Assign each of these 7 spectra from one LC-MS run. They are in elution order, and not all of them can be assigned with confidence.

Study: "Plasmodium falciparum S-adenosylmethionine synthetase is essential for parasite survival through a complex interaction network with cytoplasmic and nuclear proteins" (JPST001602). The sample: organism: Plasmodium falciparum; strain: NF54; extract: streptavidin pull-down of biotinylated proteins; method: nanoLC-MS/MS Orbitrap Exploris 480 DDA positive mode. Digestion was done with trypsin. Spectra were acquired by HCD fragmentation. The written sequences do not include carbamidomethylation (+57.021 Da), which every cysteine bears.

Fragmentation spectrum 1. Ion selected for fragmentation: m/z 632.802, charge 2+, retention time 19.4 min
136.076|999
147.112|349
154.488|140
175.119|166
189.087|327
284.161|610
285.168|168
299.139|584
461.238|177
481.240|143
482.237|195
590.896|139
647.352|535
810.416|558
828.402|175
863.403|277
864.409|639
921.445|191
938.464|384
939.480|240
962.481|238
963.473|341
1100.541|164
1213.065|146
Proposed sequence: none found

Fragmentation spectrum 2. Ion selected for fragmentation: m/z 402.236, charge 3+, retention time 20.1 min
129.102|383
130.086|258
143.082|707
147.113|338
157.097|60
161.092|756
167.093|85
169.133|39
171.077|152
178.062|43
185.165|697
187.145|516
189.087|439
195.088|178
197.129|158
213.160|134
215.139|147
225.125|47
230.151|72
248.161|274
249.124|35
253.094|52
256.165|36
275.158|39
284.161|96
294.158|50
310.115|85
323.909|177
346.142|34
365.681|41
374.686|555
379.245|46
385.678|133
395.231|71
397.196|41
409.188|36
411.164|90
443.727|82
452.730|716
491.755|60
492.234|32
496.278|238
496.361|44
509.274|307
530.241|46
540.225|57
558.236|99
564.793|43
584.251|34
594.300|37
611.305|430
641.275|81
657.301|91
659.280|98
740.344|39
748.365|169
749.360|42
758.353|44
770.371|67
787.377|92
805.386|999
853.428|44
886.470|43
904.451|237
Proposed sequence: no reliable match
Some peaks fit a peptide that may have been co-isolated: STLVGHDTFTK (3+, m/z 402.54): 147.113 [y1] | 189.087 [b2] | 248.161 [y2] | 395.231 [y3] | 496.278 [y4] | 611.305 [y5] | 748.365 [y6] | 805.386 [y7] | 904.451 [y8]

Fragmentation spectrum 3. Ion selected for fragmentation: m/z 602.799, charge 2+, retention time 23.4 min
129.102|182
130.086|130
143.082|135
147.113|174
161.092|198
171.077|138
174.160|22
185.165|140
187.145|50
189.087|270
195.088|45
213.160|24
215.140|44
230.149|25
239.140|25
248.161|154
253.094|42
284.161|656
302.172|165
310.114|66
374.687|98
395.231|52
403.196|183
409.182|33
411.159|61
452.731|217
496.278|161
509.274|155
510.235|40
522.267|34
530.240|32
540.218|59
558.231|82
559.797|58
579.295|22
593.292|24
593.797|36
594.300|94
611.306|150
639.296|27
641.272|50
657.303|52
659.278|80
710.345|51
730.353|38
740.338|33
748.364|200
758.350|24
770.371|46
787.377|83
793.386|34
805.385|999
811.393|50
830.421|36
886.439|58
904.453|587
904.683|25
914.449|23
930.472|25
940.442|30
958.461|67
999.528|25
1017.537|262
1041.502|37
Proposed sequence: unassigned
Some peaks fit a peptide that may have been co-isolated: STLVGHDTFTK (2+, m/z 603.31): 147.113 [y1] | 189.087 [b2] | 248.161 [y2] | 302.172 [b3] | 395.231 [y3] | 496.278 [y4] | 611.306 [y5] | 710.345 [b7] | 748.364 [y6] | 805.385 [y7] | 811.393 [b8] | 904.453 [y8] | 958.461 [b9] | 1017.537 [y9]

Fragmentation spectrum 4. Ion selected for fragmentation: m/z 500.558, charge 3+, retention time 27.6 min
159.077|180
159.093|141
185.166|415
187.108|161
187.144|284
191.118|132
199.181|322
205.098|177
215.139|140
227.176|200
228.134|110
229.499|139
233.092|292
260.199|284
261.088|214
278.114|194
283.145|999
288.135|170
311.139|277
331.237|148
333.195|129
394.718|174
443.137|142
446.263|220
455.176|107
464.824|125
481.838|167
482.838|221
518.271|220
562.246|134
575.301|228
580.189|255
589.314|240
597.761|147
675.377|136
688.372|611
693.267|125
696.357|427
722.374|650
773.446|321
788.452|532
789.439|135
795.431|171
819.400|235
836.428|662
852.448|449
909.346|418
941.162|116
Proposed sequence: none found

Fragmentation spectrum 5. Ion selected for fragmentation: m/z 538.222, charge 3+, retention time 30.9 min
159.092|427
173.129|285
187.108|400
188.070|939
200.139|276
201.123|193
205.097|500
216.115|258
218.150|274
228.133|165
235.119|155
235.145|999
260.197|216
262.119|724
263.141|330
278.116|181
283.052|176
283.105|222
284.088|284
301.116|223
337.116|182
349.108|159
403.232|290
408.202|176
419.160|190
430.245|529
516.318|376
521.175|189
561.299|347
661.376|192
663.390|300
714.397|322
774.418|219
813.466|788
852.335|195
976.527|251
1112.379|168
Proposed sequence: unknown

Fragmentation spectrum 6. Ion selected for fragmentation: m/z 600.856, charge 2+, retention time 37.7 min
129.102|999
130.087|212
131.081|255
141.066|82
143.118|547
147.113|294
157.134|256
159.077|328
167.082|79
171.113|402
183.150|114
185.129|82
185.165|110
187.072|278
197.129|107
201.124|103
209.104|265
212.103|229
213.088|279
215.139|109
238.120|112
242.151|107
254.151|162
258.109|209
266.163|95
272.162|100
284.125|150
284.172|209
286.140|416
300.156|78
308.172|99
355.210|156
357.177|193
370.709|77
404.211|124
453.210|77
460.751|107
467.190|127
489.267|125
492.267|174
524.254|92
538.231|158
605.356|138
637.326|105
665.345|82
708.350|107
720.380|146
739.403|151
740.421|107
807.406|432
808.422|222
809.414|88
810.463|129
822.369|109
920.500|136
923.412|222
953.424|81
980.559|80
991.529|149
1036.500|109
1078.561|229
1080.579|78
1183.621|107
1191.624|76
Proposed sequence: unassigned

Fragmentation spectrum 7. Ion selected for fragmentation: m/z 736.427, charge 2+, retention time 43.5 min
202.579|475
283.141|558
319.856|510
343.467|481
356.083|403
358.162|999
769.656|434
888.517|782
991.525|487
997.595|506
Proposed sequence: LEDILPGVIIFDK
Probability correct: 60%
Assigned peaks: 888.517 [y8] | 358.162 [b3]